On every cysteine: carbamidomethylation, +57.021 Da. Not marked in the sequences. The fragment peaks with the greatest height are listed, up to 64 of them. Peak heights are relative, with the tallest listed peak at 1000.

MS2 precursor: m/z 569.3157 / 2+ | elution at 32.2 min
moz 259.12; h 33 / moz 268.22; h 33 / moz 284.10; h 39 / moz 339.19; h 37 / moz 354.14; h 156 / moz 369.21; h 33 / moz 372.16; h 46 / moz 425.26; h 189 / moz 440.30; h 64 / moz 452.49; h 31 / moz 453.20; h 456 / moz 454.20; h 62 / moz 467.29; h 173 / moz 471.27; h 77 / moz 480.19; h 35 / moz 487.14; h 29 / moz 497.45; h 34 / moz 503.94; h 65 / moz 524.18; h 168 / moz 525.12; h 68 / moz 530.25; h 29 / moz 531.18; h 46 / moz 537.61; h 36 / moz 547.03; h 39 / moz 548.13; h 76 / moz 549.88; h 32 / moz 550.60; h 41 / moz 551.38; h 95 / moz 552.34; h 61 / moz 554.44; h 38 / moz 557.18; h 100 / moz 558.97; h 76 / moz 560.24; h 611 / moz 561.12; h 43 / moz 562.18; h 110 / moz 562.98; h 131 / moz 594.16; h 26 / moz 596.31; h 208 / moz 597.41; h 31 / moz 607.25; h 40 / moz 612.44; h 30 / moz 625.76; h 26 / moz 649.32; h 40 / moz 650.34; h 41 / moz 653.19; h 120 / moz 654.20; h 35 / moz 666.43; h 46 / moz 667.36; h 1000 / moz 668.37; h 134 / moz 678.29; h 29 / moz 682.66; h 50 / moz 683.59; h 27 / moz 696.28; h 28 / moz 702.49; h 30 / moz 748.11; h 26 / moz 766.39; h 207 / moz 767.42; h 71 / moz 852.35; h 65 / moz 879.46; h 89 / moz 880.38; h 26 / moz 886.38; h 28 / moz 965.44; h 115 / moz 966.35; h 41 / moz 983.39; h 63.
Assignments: 268.22 is y2 +LK[Label:13C(6)15N(2)]; 339.19 is y3 +A; 467.29 is y4 +Q; 596.31 is y5 +E; 667.36 is y6 +A; 766.39 is y7 +V; 879.46 is y8 +L; 259.12 is b2 +EE; 372.16 is b3 +L; 471.27 is b4 +V; 983.39 is b9; 649.32 is y6-18; 650.34 is y6-17; 354.14 is b3-18; 453.20 is b4-18; 524.18 is b5-18; 653.19 is b6-18; 852.35 is b8-18; 965.44 is b9-18; 560.24 is parent-18^2; 525.12 is b5-18+i; 597.41 is y5+i; 654.20 is b6-18+i; 668.37 is y6+i; 767.42 is y7+i; 880.38 is y8+i; 966.35 is b9-18+i
Suggested sequence: EELVAEQALK[Label:13C(6)15N(2)]
Conf.: probable
Competing matches: EELVAEQAIK[Label:13C(6)15N(2)] - outside chance
Intensity explained: 68%; Bond coverage: 8 of 9

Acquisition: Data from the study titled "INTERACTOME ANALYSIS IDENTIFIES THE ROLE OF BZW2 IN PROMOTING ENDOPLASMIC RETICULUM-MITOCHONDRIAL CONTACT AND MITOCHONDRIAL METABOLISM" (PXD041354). organism=Homo sapiens. Sample details: strain: HEK293; material: cells; genotype: stable BZW2 expression; extract: anti-FLAG immunoprecipitation. The protein sample was treated with trypsin for digestion. Acquisition details: instrument Orbitrap Fusion, fragmentation CID. Fragments were measured at unit resolution, so match them within 0.5 m/z.